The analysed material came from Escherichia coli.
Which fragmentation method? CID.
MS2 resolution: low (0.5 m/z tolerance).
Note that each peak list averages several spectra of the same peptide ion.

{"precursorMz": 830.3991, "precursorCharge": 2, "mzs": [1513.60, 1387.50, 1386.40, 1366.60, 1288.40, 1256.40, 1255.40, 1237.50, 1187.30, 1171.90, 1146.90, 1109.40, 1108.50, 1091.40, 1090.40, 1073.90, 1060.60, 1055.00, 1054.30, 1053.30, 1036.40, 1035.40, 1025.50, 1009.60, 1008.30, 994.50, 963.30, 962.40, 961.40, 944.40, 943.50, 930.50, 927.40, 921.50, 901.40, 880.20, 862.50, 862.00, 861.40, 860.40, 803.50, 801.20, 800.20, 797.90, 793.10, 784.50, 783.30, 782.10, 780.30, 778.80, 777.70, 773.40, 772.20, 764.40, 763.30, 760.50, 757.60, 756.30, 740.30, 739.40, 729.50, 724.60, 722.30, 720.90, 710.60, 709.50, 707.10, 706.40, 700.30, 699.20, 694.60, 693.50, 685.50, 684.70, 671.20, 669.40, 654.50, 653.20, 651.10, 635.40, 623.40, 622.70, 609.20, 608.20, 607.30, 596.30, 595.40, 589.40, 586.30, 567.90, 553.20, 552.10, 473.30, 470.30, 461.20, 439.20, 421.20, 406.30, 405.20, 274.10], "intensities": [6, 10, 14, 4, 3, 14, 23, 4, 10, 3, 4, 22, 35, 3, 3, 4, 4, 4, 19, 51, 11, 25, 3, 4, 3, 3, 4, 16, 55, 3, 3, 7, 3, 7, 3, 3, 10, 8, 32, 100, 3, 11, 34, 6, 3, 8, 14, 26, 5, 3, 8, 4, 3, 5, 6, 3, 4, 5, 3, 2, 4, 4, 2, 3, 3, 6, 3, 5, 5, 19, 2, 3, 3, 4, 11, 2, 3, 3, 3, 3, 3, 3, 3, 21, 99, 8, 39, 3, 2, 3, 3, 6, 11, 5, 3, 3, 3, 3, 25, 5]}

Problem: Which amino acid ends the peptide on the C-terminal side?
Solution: Lysine, written K.

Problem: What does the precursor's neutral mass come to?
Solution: 1658.784 Da, the result of (m/z minus 1.00728) times 2.

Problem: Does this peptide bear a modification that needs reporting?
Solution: Yes, carbamidomethylation on C1.

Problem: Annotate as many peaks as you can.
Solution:
ion	m/z
b2	274.10
b3	405.20
b3 13C	406.30
b4	552.10
y5	607.30
y5 13C	608.20
a5	671.20
b5	699.20
b5 13C	700.30
y6	706.40
y7	763.30
a6	772.20
b6-H2O	782.10
b6	800.20
b6 13C	801.20
y8	860.40
y8 13C	861.40
y9	961.40
y9 13C	962.40
b9-H2O	1035.40
b9-H2O 13C	1036.40
b9	1053.30
b9 13C	1054.30
y10-H2O	1090.40
y10	1108.50
y10 13C	1109.40
y11	1255.40
y11 13C	1256.40
b12	1366.60
y12	1386.40
y12 13C	1387.50
b13	1513.60

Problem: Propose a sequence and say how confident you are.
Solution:
- C[Carbamidomethyl]LMFFTPGVPSEFK	confident